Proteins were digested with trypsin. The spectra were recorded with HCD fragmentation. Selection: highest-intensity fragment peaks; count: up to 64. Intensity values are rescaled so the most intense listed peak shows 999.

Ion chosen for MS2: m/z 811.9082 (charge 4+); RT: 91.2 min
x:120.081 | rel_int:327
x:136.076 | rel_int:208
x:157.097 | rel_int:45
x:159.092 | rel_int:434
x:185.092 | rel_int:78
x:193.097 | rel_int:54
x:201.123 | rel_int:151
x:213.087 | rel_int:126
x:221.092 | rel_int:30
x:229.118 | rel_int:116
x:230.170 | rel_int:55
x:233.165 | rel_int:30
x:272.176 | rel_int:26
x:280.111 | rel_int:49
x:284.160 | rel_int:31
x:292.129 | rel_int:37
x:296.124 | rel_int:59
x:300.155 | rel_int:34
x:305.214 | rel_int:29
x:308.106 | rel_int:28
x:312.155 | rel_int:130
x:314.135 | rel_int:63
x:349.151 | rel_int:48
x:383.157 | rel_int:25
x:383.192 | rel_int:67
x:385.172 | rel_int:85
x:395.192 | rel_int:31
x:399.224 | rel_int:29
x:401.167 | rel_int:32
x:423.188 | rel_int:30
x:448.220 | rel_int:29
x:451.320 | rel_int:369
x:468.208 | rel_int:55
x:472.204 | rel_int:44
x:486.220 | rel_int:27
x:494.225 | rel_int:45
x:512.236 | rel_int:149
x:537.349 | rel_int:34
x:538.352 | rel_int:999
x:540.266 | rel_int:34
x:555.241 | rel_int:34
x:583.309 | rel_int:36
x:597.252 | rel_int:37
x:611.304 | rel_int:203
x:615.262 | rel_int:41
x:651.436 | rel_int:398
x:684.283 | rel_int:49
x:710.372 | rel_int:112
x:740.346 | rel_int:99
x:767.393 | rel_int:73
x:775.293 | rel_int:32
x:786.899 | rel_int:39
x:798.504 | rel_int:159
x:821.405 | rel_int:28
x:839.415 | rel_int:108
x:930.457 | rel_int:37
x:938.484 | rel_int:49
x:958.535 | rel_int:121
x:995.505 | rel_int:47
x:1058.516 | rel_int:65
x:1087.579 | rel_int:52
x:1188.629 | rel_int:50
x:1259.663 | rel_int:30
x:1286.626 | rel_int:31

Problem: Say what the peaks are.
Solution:
451.320 → y1+ +K(tmtpro)
538.352 → y2+ +S
651.436 → y3+ +L
798.504 → y4+ +F
958.535 → y5+ +C(cam)
1087.579 → y6+ +E
1188.629 → y7+ +T
1259.663 → y8+ +A
786.899 → y11++ +PSE
229.118 → b2+ +VE
540.266 → b5+ +PDV
611.304 → b6+ +A
740.346 → b7+ +E
839.415 → b8+ +V
938.484 → b9+ +V
995.505 → b10+ +G
1286.626 → b12+ +YQ
423.188 → b4-H2O+
821.405 → b8-H2O+
201.123 → a2+
583.309 → a6+
157.097 → int VG
185.092 → int SP
193.097 → int GY-CO
213.087 → int PD
221.092 → int GY
280.111 → int C(cam)F-CO
292.129 → int YQ
296.124 → int PSE-H2O
300.155 → int VAE
308.106 → int C(cam)F
312.155 → int PDV
314.135 → int PSE
349.151 → int GYQ
383.192 → int PDVA
385.172 → int PSEA
399.224 → int VAEV
401.167 → int SPSE
448.220 → int VGYQ
486.220 → int PSEAT
512.236 → int PDVAE
615.262 → int PSEATE
120.081 → immonium F
136.076 → immonium Y
159.092 → immonium W
305.214 → cleaved tag

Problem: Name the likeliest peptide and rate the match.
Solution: VEPDVAEVVGYQWLSPSEATEC(cam)FLSK(tmtpro)
Certainty: secure

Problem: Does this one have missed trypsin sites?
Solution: Missed cleavages: none.

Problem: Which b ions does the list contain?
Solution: b2, b5, b6, b7, b8, b9, b10 and b12.

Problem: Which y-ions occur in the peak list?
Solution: y1, y2, y3, y4, y5, y6, y7, y8 and y11.

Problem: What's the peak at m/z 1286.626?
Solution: The signal at m/z 1286.626 is annotated b12+: the first 12 residues (VEPDVAEVVGYQ), charge 1+.